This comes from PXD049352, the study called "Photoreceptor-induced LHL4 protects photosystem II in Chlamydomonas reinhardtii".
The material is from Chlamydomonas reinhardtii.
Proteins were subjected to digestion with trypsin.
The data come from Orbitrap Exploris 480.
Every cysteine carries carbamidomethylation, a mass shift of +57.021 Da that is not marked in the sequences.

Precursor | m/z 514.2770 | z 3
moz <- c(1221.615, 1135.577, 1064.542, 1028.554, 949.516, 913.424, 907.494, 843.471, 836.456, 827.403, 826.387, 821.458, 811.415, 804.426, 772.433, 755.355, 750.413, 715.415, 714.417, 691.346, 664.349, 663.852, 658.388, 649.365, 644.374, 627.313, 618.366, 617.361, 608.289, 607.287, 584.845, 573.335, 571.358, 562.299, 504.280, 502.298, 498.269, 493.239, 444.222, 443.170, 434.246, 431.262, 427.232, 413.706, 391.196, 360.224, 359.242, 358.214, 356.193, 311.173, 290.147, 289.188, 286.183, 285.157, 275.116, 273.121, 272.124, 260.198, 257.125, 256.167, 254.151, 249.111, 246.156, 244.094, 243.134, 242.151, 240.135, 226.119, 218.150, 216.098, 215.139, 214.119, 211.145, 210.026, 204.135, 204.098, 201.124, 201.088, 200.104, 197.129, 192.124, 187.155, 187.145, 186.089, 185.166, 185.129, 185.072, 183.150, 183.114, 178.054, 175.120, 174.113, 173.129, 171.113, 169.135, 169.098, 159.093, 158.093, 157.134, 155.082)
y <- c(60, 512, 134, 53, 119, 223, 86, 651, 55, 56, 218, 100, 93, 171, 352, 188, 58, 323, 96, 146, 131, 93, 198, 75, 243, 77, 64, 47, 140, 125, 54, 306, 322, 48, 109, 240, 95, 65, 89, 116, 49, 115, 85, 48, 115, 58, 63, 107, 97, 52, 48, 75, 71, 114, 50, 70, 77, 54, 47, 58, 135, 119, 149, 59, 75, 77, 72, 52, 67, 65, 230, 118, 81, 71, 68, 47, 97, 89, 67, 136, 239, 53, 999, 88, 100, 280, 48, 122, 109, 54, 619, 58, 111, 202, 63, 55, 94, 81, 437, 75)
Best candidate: AVAEAAGGAGAAAAAAAAAK - very strong
Modified residues: none | Formula: C64H109N21O23 | Error: +5.6 ppm | Matched intensity: 24% | Species: Chlamydomonas reinhardtii
Fragment ions:
* 171.11 = b2
* 186.09 = int. AGG
* 200.10 = int. AAG
* 201.12 = y2-17
* 214.12 = int. AAA
* 218.15 = y2
* 242.15 = b3
* 257.13 = int. AAGG
* 272.12 = int. AEA
* 285.16 = int. AAAA
* 289.19 = y3
* 358.21 = y9^2+
* 360.22 = y4
* 431.26 = y5
* 502.30 = y6
* 573.34 = y7
* 627.31 = b8
* 644.37 = y8
* 715.42 = y9
* 843.47 = y11
* 1028.55 = y14